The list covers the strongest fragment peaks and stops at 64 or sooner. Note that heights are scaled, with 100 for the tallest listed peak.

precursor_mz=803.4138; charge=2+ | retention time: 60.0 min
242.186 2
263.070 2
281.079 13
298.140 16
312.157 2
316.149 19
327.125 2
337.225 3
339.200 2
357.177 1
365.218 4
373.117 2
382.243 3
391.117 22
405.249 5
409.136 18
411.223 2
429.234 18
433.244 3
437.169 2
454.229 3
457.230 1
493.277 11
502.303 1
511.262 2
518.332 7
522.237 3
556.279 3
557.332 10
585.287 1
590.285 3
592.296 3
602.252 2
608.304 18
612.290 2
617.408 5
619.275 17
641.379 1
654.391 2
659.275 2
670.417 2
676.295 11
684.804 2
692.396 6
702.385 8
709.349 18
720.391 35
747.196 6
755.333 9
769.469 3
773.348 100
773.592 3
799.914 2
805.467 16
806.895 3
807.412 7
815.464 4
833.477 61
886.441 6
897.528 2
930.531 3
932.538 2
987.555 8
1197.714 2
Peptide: DTVIKYLPGPLQDM[Oxidation]
Reliability: 50%
Alternatives: DTVLKYLPGPLQDM[Oxidation] (50%)
These differ only by I and L, which have the same mass.
Observed mass: 1604.813 Da
Fragment assignments for the first candidate:
internal IK 242.186
y2-H2O+ 263.070
y2+ 281.079
b3-H2O+ 298.140
b3+ 316.149
internal PLQ 339.200
internal LQD 357.177
internal LPGP 365.218
internal IKY 405.249
y3+ 409.136
b4-H2O+ 411.223
b4+ 429.234
internal PLQD 454.229
internal PGPLQ 493.277
internal KYLP 502.303
internal IKYL 518.332
b5+ 557.332
y5-NH3+ 602.252
internal PGPLQD 608.304
y5+ 619.275
y6-NH3+ 659.275
y6+ 676.295
a6+ 692.396
b6-H2O+ 702.385
y7-CH4SO+ 709.349
b6+ 720.391
y7-H2O+ 755.333
y7+ 773.348
b7-H2O+ 815.464
b7+ 833.477
y8+ 886.441
b8+ 930.531
b9+ 987.555

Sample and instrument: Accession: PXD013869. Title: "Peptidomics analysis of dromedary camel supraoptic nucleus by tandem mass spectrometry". The sample comes from Camelus dromedarius. Supraoptic nucleus extracted in aqueous 2,5-dihydroxybenzoic acid; extracts pooled by season, fractionated on C18 HPLC (HFBA) every 2 min; selected fractions analysed by nano-LC (PepMap C18, formic acid/acetonitrile) MS/MS on Bruker Impact HD with CaptiveSpray. Experimental condition: run type: fraction series; material: supraoptic nucleus; setting: summer; extract: aqueous 2,5-dihydroxybenzoic acid extract, C18 HPLC fraction. The peptides went into the measurement without being digested by a protease. MS/MS acquired on impact HD.